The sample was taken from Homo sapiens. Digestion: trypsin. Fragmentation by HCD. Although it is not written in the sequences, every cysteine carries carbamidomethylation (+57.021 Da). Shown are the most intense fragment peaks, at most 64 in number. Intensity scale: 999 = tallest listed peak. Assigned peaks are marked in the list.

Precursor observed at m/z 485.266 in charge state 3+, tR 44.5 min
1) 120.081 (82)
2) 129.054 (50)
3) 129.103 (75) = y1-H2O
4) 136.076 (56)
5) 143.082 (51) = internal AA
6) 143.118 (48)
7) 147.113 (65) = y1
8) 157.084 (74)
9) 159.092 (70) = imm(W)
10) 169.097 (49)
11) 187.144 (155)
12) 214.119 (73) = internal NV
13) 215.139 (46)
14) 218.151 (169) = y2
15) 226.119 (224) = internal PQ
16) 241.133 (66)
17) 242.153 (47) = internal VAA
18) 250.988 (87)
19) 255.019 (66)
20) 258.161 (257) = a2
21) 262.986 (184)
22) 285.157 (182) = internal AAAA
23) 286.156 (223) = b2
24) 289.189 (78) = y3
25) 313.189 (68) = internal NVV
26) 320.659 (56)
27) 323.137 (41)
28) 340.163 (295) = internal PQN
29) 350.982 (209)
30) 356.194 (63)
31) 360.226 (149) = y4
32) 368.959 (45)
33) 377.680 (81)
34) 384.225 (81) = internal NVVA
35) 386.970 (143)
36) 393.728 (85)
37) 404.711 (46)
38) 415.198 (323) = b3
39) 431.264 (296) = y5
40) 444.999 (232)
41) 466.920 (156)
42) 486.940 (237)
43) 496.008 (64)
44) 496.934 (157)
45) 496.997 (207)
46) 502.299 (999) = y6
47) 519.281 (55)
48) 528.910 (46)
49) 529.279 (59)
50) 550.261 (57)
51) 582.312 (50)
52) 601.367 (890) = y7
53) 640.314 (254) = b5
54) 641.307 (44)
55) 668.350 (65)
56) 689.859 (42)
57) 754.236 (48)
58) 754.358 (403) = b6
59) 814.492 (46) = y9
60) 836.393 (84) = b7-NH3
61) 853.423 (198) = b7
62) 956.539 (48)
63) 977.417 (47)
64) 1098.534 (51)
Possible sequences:
1. WVEPQNVVAAAAAK | very strong
Theoretical neutral mass: 1452.7725 Da
Bond coverage: 11 of 13
From protein: Melanoma-associated antigen D4 (MAGED4, Q96JG8)
Measured neutral mass: 1452.776 Da
Stretches of unproven order: W1-V2, P4-Q5